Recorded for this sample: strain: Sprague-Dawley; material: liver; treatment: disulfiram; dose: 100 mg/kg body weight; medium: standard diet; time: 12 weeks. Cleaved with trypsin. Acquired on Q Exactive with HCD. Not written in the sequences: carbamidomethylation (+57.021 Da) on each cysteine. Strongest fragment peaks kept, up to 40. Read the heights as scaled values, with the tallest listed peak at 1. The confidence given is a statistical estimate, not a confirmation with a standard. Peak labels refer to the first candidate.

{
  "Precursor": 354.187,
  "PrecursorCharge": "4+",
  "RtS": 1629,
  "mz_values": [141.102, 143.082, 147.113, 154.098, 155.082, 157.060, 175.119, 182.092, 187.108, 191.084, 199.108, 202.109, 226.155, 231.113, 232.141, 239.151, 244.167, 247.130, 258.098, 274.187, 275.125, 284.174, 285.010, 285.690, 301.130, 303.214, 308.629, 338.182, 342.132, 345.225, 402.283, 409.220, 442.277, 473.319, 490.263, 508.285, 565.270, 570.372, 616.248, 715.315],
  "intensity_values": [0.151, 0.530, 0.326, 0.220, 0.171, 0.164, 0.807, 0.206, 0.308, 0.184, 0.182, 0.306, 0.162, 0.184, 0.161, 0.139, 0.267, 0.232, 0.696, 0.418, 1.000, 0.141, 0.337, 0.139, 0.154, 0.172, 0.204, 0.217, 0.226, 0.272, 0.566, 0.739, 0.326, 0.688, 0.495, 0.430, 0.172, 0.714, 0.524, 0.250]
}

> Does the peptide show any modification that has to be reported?
No modification to report.

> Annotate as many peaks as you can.
y1 = 147.113, a2 = 247.130, b2 = 275.125, y5++ = 285.690, y2 = 303.214, b5++ = 308.629, int(PED) = 342.132, y3 = 402.283, y4 = 473.319, y5 = 570.372, b5 = 616.248, b6 = 715.315

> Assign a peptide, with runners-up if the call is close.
{"HHPEDVEPAVRK": "99%"}

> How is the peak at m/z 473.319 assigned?
Peak at m/z 473.319, assigned y4: the last 4 residues (AVRK), charge 1+.